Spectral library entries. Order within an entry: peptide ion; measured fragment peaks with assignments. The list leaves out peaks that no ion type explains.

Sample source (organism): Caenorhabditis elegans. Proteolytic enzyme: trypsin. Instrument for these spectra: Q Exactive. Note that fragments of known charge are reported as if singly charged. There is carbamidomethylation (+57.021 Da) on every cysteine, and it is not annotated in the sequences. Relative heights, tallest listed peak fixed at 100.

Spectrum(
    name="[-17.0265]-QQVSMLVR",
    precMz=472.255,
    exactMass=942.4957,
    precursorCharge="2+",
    mz=[605.3431,200.1387,175.1184,240.0980,704.4099,311.1699,518.3109,212.1026,228.1340,408.1884,387.2699,274.1869,339.1666],
    intensity=[100,73,59,58,30,28,18,14,14,13,11,11,10],
    ion=["y5","int(QV-CO)","y1","b2","y6","a3","y4","a2","int(QV)","b4-H2O","y3","y2","b3"]
)
Certainty: 0.99

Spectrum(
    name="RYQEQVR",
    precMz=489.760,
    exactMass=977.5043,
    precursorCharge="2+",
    mz=[978.5095,175.1186,822.4076,705.3298,776.4029,577.2719,804.3976,158.0920,257.1606,659.3459,448.2278,402.2447],
    intensity=[100,7,5,4,3,3,3,2,1,1,1,1],
    ion=["precursor","y1","y6","b5","a6","b4","b6","y1-NH3","y2-NH3","y5","b3","y3"]
)
Certainty: 0.99